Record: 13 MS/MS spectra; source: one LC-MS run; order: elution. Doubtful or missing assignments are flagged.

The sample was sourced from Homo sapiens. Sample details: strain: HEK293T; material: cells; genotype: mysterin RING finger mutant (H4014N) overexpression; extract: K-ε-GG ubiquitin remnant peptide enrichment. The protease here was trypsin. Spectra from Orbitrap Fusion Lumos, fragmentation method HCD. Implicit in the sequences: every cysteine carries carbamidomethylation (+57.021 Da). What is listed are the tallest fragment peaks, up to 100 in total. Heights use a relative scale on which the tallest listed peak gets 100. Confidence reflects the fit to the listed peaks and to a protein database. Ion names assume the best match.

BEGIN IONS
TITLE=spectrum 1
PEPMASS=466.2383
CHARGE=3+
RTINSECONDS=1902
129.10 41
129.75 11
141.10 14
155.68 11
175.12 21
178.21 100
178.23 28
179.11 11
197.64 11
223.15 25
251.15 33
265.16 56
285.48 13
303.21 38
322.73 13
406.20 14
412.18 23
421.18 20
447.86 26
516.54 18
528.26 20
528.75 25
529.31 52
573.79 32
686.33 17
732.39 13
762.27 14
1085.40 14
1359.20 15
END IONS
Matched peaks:
175.12 y1
223.15 a2
251.15 b2
265.16 y4++
303.21 y2
529.31 y4
573.79 y8++
Possible identities:
1) HLMEK[+114.0429]DPEKR (confidence 0.90)

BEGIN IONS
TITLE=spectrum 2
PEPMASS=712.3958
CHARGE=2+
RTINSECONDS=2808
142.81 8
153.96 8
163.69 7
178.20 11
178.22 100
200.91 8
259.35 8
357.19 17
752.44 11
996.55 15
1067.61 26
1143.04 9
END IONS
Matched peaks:
357.19 b2
752.44 y6
996.55 y8
1067.61 y9
Possible identities:
1) NK[+114.0429]AMINLHIQK (confidence 0.90)

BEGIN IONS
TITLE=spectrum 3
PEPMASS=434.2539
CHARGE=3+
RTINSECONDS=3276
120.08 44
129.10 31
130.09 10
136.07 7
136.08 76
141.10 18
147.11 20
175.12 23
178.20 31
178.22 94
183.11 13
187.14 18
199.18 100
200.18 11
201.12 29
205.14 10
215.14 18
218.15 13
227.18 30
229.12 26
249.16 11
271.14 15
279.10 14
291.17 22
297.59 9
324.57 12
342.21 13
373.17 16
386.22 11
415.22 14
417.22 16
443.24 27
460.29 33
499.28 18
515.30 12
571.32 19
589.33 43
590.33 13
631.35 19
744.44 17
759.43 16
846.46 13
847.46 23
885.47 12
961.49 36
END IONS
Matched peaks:
129.10 y1-H2O
130.09 y1-NH3
147.11 y1
199.18 a2
200.18 a2 M+1
201.12 y2-NH3
218.15 y2
227.18 b2
373.17 internal LDSG
415.22 y7-NH3++
460.29 y3
571.32 y4-H2O
589.33 y4
759.43 y6
846.46 y7
961.49 y8
Possible identities:
1) ILLDSGLEK[+114.0429]AK (confidence 0.99)

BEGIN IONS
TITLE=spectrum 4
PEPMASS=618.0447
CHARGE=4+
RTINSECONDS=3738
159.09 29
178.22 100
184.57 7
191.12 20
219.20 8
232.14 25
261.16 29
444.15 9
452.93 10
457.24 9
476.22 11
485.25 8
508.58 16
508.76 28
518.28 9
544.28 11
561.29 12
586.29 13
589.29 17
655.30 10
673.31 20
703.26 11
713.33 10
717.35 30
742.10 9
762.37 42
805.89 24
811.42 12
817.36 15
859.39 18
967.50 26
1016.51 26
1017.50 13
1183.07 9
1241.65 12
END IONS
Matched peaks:
159.09 immonium W
444.15 internal PDAC
457.24 b4
508.58 y12+++
586.29 b5
655.30 b6-H2O
673.31 b6
762.37 y12++
805.89 y13++
811.42 y5
859.39 b7
967.50 y7
Possible identities:
1) KQEAESWSPDACLGVK[+114.0429]QMYK (confidence 0.70)
2) KQEAESWSPDACLGVKQMYK[+114.0429] (confidence 0.20)

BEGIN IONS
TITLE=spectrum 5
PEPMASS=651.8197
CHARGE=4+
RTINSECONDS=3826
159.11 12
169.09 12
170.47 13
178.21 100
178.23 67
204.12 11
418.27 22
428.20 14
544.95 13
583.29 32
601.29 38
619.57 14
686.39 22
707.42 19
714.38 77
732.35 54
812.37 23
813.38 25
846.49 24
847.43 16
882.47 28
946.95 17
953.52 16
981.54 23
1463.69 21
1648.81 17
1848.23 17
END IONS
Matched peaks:
418.27 y4
428.20 internal PAVC
583.29 b5-H2O
601.29 b5
714.38 b6
732.35 y12++
812.37 y13++
846.49 y6
882.47 b8
981.54 b9
1463.69 y12
Possible identities:
1) REVESLPAVCPSDGCTWK[+114.0429]GTLK (confidence 0.90)

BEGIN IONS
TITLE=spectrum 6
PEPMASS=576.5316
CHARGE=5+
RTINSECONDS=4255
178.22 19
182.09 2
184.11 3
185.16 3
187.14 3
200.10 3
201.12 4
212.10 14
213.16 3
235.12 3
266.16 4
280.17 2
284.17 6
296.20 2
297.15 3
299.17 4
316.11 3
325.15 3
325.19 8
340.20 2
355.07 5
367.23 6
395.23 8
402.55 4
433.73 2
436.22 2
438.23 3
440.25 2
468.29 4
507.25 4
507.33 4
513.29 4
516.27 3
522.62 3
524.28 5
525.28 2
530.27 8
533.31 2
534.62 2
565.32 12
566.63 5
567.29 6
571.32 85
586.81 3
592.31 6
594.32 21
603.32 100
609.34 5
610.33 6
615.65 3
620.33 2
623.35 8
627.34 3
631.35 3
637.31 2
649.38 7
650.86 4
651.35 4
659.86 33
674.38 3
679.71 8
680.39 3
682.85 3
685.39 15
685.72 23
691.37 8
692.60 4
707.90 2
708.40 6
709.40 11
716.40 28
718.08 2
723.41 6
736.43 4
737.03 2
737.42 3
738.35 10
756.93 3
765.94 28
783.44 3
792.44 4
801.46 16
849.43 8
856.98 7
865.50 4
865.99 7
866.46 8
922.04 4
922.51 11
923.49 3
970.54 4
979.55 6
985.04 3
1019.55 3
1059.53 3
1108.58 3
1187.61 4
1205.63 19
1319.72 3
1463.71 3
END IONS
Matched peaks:
185.16 a2
213.16 b2
402.55 y10+++
533.31 y4-NH3
603.32 y10++
1108.58 y9
1205.63 y10
Possible identities:
1) VLK[+114.0429]IHLLAVQNMAKPKQAACYLVR (confidence 0.50)
2) VLKIHLLAVQNMAK[+114.0429]PKQAACYLVR (confidence 0.10)
3) anything else (confidence 0.40)

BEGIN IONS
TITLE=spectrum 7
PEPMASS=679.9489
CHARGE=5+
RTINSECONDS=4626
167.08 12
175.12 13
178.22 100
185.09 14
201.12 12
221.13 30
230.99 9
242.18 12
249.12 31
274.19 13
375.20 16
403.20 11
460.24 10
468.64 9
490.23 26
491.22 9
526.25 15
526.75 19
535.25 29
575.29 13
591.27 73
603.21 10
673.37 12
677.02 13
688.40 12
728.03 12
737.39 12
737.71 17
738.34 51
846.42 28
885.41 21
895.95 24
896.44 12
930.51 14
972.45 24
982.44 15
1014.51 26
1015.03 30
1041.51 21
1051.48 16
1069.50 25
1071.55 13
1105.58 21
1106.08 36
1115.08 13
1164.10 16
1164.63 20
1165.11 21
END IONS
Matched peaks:
167.08 internal PS-H2O
175.12 y1
185.09 internal PS
201.12 internal SL
221.13 internal FT-CO
242.18 b2
249.12 internal FT
375.20 y3
490.23 y4
526.25 y9-H2O++
535.25 y9++
591.27 y5
738.34 y6
885.41 y7
972.45 y8
1014.51 b17++
1051.48 y9-H2O
1069.50 y9
1105.58 b19-H2O++
1106.08 b19-NH3++
1164.10 b20++
Possible identities:
1) LKETAENSLK[+114.0429]KPVTDCVISVPSFFTDAER (confidence 0.45)
2) LKETAENSLKK[+114.0429]PVTDCVISVPSFFTDAER (confidence 0.30)
3) LK[+114.0429]ETAENSLKKPVTDCVISVPSFFTDAER (confidence 0.15)

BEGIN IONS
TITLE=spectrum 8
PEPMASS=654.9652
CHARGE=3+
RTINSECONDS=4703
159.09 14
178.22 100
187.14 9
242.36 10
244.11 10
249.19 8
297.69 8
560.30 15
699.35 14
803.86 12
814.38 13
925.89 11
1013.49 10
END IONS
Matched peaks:
159.09 immonium W
699.35 y5
803.86 y11++
814.38 y6
Possible identities:
1) LGWFDCQK[+114.0429]DDYVFR (confidence 0.60)
2) anything else (confidence 0.40)

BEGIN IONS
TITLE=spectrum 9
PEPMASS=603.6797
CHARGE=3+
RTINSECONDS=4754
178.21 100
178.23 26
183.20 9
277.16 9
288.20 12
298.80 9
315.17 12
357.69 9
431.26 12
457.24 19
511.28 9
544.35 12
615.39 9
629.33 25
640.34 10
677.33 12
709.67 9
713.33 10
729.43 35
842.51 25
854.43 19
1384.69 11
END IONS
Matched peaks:
431.26 y4
457.24 b3
544.35 y5
615.39 y6
729.43 y7
842.51 y8
854.43 b7
Possible identities:
1) DVK[+114.0429]PSNVLINALGQVK (confidence 0.90)

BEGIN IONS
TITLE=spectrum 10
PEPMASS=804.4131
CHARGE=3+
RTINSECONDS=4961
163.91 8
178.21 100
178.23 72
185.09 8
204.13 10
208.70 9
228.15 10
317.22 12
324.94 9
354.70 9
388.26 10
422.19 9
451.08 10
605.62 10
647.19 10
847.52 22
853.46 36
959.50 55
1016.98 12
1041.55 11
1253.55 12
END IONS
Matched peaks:
204.13 y2
317.22 y3
388.26 y4
847.52 y8
853.46 y15++
959.50 y17++
Possible identities:
1) ATTGYPDPYGGEK[+114.0429]LALFQAIGK (confidence 0.90)

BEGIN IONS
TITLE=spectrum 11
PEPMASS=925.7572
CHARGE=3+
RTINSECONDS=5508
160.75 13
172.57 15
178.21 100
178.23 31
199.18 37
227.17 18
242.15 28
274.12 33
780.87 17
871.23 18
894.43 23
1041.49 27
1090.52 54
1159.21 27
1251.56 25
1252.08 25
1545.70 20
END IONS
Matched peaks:
274.12 b2
894.43 y8
1041.49 y9
1251.56 y20++
Possible identities:
1) ICMLTFEHEMEK[+114.0429]AFAFQASQDK (confidence 0.60)
2) anything else (confidence 0.40)

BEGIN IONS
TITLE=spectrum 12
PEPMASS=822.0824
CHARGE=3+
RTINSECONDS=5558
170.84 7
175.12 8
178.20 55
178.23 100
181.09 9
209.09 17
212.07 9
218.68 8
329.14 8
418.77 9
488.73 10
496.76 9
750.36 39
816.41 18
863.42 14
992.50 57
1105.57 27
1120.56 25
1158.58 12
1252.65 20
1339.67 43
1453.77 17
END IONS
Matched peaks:
175.12 y1
209.09 b2-NH3
496.76 y7++
750.36 y6
816.41 p-NH3+++
863.42 b9-H2O
992.50 y7
1105.57 y8
1252.65 y9
1339.67 y10
Possible identities:
1) QPPSDAALTMLSFIK[+114.0429]SNCTLR (confidence 0.90)

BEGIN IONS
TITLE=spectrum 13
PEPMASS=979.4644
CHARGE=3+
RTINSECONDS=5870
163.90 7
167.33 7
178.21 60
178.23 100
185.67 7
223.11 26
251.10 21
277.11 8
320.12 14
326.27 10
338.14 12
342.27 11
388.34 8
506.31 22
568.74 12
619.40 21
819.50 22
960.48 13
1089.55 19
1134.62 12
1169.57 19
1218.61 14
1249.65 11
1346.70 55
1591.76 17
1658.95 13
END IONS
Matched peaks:
223.11 a2
251.10 b2
320.12 b3-H2O
338.14 b3
506.31 y4
619.40 y5
819.50 y7
960.48 y15++
1134.62 y9
1218.61 y20++
1249.65 y10
1346.70 y11
Possible identities:
1) SYSYVCGISSK[+114.0429]DEPDWESLIFLAR (confidence 0.90)